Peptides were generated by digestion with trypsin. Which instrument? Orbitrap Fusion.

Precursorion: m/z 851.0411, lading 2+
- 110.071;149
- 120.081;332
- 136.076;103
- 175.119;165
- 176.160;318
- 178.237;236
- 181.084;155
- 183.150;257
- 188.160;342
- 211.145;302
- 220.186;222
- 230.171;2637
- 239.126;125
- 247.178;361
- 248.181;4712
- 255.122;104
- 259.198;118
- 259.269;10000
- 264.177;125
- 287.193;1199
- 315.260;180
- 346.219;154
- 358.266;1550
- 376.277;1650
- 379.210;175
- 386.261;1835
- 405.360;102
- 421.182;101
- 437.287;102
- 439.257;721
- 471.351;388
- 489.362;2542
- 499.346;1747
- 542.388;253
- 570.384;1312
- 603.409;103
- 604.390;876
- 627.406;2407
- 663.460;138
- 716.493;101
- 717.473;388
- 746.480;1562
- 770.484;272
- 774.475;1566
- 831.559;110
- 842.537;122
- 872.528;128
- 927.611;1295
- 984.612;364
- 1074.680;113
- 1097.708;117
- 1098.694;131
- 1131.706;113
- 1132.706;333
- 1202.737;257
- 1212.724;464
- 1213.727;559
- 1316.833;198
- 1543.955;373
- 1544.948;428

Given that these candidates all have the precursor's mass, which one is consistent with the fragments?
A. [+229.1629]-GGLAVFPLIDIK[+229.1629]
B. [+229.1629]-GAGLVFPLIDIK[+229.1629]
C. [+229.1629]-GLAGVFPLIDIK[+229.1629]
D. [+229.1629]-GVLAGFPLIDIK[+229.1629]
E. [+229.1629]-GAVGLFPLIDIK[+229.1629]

Pick D, [+229.1629]-GVLAGFPLIDIK[+229.1629]. A count of matched b and y ions gives 12 for A, 12 for B, 12 for C, 16 for D and 12 for E.

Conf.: 99%
Fragment matches:
376.277	y1
489.362	y2
604.390	y3
717.473	y4
927.611	y6
1074.680	y7
1131.706	y8
1202.737	y9
287.193	b1
386.261	b2
499.346	b3
570.384	b4
627.406	b5
774.475	b6
984.612	b8
1212.724	b10
259.198	a1
358.266	a2
471.351	a3
542.388	a4
746.480	a6
842.537	prec-NH3++
183.150	int(PL-CO)
211.145	int(PL)
439.257	int(PLID)
120.081	F immonium
230.171	tag ion
1213.727	b10 iso1